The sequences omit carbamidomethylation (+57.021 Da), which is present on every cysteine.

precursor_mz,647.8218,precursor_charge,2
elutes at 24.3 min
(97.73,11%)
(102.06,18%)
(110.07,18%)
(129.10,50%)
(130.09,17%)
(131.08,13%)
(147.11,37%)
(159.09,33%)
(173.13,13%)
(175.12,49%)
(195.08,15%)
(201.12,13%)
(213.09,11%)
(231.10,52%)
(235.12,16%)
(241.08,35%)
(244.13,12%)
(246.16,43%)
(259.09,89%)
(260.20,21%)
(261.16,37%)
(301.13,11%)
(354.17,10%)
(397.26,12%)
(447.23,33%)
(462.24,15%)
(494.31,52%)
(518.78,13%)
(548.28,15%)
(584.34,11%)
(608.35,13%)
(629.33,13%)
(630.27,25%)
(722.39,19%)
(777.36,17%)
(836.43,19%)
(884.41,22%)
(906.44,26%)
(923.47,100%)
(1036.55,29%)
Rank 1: EEISNNNPHLK
Match confidence: very strong
PTMs: none
Elemental formula: C54H87N17O20
Monoisotopic mass: 1293.6313 Da
Precursor mass error: -1.8 ppm
Backbone bonds with an ion: 9 of 10
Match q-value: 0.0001
From protein: GrpE protein homolog 1, mitochondrial (Grpel1, Q99LP6)
Protein positions: 128-138
Residues the ladder does not order: none
Peaks accounted for: y1 at 147.11, y2 at 260.20, y3 at 397.26, y4 at 494.31, y5 at 608.35, y6 at 722.39, y7 at 836.43, y8 at 923.47, y8 2+ at 462.24, y9 at 1036.55, y9 2+ at 518.78, b2 at 259.09, y1-H2O at 129.10, y1-NH3 at 130.09, y8-NH3 at 906.44, b2-H2O at 241.08, b3-H2O at 354.17, a1 at 102.06, a2 at 231.10, IS-CO internal at 173.13, IS internal at 201.12, PH internal at 235.12, immonium H at 110.07

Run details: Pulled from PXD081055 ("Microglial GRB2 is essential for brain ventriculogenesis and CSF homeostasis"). The analysed material came from Mus musculus. Recorded for this sample: material: whole brain; genotype: microglia-specific Grb2 knockout (Cx3cr1-Cre Grb2 fl/fl); health: hydrocephalus. enzyme=trypsin. MS/MS on Q Exactive Plus, fragmentation by HCD.